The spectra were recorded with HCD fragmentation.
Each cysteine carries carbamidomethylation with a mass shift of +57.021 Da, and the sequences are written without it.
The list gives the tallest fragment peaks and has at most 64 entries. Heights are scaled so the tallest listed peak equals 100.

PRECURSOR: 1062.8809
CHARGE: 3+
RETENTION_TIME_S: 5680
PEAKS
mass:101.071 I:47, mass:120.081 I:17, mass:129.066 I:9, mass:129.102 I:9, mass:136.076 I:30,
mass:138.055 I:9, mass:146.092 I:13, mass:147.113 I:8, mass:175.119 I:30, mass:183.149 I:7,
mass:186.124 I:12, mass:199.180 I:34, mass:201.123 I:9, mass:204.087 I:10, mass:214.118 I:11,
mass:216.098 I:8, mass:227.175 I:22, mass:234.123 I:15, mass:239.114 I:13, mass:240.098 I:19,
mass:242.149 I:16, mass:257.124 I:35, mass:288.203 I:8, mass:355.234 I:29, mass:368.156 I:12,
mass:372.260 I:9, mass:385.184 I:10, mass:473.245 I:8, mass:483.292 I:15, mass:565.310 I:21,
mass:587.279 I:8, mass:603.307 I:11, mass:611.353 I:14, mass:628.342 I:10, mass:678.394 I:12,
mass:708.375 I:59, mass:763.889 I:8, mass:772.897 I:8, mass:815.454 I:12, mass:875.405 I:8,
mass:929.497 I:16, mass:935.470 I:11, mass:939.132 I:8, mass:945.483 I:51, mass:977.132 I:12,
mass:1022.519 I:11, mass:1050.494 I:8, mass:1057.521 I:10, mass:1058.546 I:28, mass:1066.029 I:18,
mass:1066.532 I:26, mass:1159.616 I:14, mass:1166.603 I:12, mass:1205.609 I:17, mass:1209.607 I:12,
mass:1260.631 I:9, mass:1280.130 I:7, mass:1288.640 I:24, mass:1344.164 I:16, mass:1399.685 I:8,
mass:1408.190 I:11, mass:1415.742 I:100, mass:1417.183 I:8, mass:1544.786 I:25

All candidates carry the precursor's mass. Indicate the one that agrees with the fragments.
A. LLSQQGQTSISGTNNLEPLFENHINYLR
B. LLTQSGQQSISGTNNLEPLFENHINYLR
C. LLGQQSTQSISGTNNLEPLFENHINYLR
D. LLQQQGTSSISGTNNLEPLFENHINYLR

LLQQQGTSSISGTNNLEPLFENHINYLR, labeled D. Matching the b and y ions to the spectrum gives 16 for A, 16 for B, 16 for C and 21 for D.

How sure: confident
Marked peaks: immonium Q = 101.071 | immonium F = 120.081 | immonium Y = 136.076 | y1 = 175.119 | a2 = 199.180 | int(SI) = 201.123 | int(TN) = 216.098 | b2 = 227.175 | int(LQ) = 242.149 | int(QQ) = 257.124 | y2 = 288.203 | b3 = 355.234 | int(QQQ) = 385.184 | b4 = 483.292 | y4 = 565.310 | y9²⁺ = 603.307 | b5 = 611.353 | y5 = 678.394 | y11²⁺ = 708.375 | y12-H2O²⁺ = 763.889 | y12²⁺ = 772.897 | y6 = 815.454 | y7 = 929.497 | y17²⁺ = 1022.519 | y18-NH3²⁺ = 1057.521 | y8 = 1058.546 | y18²⁺ = 1066.029 | y18²⁺ M+1 = 1066.532 | y9 = 1205.609 | y21²⁺ = 1209.607 | y23-NH3²⁺ = 1280.130 | y23²⁺ = 1288.640 | y24-NH3²⁺ = 1344.164 | y25-NH3²⁺ = 1408.190 | y11 = 1415.742 | y12 = 1544.786